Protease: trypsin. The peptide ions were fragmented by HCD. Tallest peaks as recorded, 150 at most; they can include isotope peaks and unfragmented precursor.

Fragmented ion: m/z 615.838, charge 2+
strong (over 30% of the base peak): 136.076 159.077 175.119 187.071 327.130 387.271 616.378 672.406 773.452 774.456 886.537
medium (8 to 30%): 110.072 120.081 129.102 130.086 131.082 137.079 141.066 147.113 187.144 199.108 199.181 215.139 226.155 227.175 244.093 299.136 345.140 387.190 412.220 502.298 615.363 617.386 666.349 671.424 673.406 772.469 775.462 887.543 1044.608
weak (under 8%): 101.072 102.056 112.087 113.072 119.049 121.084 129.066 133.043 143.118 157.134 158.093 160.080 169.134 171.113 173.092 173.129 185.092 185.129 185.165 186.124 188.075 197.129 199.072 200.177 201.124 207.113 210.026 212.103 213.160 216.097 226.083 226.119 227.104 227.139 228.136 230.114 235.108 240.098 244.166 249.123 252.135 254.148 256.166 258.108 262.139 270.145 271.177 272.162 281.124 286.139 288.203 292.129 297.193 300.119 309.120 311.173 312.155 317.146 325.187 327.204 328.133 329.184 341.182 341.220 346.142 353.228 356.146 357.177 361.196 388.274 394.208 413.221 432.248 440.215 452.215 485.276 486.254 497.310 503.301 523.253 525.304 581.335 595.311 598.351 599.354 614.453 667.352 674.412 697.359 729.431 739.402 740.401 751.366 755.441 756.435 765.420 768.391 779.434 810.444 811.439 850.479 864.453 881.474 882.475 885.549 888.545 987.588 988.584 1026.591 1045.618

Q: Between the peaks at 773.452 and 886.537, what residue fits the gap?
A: Measured gap 113.085 versus residue mass 113.084: a match to leucine or isoleucine (L/I).

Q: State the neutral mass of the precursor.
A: That works out to 1229.661 Da: (m/z − 1.00728) × 2.

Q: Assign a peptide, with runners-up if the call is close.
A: DAGTITGLN[+0.9840]VLR
How sure: near certain, 99%

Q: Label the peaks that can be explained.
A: int. AG-28 at 101.072; imm(R-17) at 112.087; int. AG at 129.066; int. GL-28 at 143.118; y(1)-17 at 158.093; a(2) at 159.077; a(2) isotope at 160.080; int. GL at 171.113; y(1) at 175.119; int. VL-28 at 185.165; b(2) at 187.071; int. TI-28 at 187.144; b(2) isotope at 188.075; int. TI-18 at 197.129; int. AGT-18 at 212.103; int. VL at 213.160; int. TI at 215.139; a(3) at 216.097; b(3)-18 at 226.083; int. AGT at 230.114; b(3) at 244.093; int. GTI-18 at 254.148; y(2)-17 at 271.177; int. GTI at 272.162; int. GLN[+0.9840] at 286.139; y(2) at 288.203; a(4) at 317.146; b(4)-18 at 327.130; b(4)-18 isotope at 328.133; b(4) at 345.140; b(4) isotope at 346.142; int. TGLN[+0.9840] at 387.190; y(3) at 387.271; y(3) isotope at 388.274; b(5)-18 at 440.215; y(4)-17 at 485.276; y(4) at 502.298; y(4) isotope at 503.301; y(5)-17 at 598.351; y(6) at 672.406; y(6) isotope at 673.406; y(6) 2nd isotope at 674.412; y(7)-18 at 755.441; y(7) at 773.452; y(7) isotope at 774.456; y(7) 2nd isotope at 775.462; y(8) at 886.537; y(8) isotope at 887.543; y(8) 2nd isotope at 888.545; y(9) at 987.588; y(9) isotope at 988.584; y(10)-18 at 1026.591; y(10) at 1044.608; y(10) isotope at 1045.618

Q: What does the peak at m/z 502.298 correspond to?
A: The peak at m/z 502.298 is the ion y(4), which here means the last 4 residues (NVLR), charge 1+.

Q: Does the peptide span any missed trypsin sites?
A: No missed cleavages.